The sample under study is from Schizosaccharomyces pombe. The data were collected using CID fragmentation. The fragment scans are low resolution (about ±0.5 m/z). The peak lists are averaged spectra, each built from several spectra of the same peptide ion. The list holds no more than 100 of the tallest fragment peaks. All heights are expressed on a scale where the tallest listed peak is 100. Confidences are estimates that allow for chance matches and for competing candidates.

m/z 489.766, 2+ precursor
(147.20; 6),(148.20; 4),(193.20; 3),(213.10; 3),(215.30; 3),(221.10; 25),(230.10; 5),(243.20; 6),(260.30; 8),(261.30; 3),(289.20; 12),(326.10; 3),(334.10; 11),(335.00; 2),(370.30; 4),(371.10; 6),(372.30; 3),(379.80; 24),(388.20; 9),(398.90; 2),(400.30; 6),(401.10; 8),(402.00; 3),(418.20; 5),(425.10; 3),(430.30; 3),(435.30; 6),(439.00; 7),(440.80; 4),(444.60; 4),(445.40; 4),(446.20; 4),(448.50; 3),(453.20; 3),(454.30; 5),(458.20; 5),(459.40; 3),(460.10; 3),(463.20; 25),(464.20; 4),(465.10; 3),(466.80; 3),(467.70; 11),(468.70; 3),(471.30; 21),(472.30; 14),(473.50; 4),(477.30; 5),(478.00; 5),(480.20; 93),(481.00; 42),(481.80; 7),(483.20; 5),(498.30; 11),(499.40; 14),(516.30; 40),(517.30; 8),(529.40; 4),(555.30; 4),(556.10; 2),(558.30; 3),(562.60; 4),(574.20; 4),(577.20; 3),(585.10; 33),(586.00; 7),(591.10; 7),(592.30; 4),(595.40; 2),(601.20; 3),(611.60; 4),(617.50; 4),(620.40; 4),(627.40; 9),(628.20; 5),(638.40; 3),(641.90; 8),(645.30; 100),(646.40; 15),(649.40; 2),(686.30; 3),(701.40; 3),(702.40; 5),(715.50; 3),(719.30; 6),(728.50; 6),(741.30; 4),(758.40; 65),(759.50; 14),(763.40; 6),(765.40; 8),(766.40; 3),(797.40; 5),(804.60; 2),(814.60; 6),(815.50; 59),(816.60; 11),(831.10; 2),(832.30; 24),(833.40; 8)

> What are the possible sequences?
YGLEQQLK [99%]

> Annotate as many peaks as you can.
m/z 221.10: b2
m/z 334.10: b3
m/z 379.80: y6++
m/z 388.20: y3
m/z 463.20: b4
m/z 464.20: b4 M+1
m/z 498.30: y4-H2O
m/z 516.30: y4
m/z 517.30: y4 M+1
m/z 574.20: b5-NH3
m/z 627.40: y5-H2O
m/z 645.30: y5
m/z 646.40: y5 M+1
m/z 719.30: b6
m/z 758.40: y6
m/z 759.50: y6 M+1
m/z 797.40: y7-H2O
m/z 815.50: y7
m/z 816.60: y7 M+1
m/z 832.30: b7
m/z 833.40: b7 M+1

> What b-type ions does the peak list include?
b2, b3, b4, b6 and b7.

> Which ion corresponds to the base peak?
m/z 645.30 corresponds to y5, i.e. the last 5 residues (EQQLK), charge 1+.